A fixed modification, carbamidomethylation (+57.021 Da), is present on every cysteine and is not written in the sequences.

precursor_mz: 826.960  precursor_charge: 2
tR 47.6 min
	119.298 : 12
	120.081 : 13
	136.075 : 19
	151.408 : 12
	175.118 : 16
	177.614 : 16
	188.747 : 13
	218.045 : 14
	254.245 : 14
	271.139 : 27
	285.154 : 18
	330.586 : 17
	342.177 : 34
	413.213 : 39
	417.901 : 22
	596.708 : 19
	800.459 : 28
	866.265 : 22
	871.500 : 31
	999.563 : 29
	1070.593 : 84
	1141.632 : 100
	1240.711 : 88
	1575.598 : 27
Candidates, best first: {"AAQAAVAAQAAALEQLR": "99%"}
Modified residues: none | Intensity explained: 67% | Protein: AT-rich interactive domain-containing protein 3A (ARID3A, Q99856) | Protein positions: 434-450 | Stretches of unproven order: A1-Q3, A11-L16
Interpreted peaks:
1141.632 → y11
1240.711 → y12
1070.593 → y10
413.213 → b5
342.177 → b4
871.500 → y8
999.563 → y9
800.459 → y7
271.139 → b3
175.118 → y1

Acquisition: This one is from Homo sapiens. Peptide fragmentation: HCD.